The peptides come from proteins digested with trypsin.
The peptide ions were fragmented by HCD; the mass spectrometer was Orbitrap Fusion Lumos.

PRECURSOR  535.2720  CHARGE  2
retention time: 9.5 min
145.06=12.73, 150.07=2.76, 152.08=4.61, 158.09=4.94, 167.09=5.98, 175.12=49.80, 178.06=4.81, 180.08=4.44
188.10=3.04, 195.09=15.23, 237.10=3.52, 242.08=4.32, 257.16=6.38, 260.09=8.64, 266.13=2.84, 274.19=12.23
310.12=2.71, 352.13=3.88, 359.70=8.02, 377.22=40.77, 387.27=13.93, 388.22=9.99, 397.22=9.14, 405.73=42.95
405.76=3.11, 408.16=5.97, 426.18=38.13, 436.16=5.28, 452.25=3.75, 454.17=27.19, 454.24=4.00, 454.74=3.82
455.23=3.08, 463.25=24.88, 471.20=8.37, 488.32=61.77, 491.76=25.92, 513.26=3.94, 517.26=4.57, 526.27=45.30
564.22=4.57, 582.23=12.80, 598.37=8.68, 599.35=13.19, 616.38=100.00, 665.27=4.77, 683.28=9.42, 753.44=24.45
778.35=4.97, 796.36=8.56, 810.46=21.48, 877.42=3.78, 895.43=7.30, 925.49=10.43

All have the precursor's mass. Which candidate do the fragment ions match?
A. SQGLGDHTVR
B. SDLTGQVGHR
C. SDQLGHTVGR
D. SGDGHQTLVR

Answer D: SGDGHQTLVR. b and y ions matched in the spectrum: 5 for A, 3 for B, 3 for C and 19 for D.

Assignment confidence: confident, 99%
Peaks accounted for: 175.12 (y1 +R), 274.19 (y2 +V), 387.27 (y3 +L), 488.32 (y4 +T), 616.38 (y5 +Q), 753.44 (y6 +H), 377.22 (y6++), 810.46 (y7 +G), 405.73 (y7++), 925.49 (y8 +D), 463.25 (y8++), 491.76 (y9++ +G), 145.06 (b2 +SG), 260.09 (b3 +D), 454.17 (b5 +GH), 582.23 (b6 +Q), 683.28 (b7 +T), 796.36 (b8 +L), 895.43 (b9 +V), 158.09 (y1-NH3), 257.16 (y2-NH3), 598.37 (y5-H2O), 599.35 (y5-NH3), 397.22 (y7-NH3++), 454.24 (y8-H2O++), 454.74 (y8-NH3++), 242.08 (b3-H2O), 436.16 (b5-H2O), 564.22 (b6-H2O), 665.27 (b7-H2O), 778.35 (b8-H2O), 877.42 (b9-H2O), 426.18 (a5), 526.27 (precursor-H2O++), 167.09 (internal GH-CO), 195.09 (internal GH), 266.13 (internal HQ), 310.12 (internal DGH)